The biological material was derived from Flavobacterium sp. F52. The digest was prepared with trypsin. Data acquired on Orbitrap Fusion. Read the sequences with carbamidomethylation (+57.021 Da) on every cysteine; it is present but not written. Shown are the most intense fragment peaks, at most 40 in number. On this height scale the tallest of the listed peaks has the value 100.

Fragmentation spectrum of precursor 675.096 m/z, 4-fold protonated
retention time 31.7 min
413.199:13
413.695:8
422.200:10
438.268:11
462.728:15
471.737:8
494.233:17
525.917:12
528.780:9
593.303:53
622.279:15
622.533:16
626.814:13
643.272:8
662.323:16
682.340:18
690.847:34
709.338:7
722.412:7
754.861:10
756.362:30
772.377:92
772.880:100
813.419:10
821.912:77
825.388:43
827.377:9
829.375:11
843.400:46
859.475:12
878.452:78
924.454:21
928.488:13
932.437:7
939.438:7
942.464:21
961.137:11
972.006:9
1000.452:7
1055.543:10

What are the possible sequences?
LHDAGVYSVLVYQETYHQGVYKK [99%]

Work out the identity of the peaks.
413.199 b_8-H2O^2, 422.200 b_8^2, 438.268 y_3, 462.728 b_9-H2O^2, 471.737 b_9^2, 494.233 b_5, 593.303 b_6, 626.814 y_10^2, 682.340 y_11-NH3^2, 690.847 y_11^2, 722.412 y_6, 756.362 b_7, 772.377 y_12^2, 772.880 y_12^2 isotope, 821.912 y_13^2, 825.388 b_8-H2O, 843.400 b_8, 859.475 y_7, 878.452 y_14^2, 924.454 b_9-H2O, 942.464 b_9, 1055.543 b_10

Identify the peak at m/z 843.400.
m/z 843.400 is due to b_8, that is, the first 8 residues (LHDAGVYS), charge 1+.

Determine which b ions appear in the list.
b5, b6, b7, b8, b9 and b10.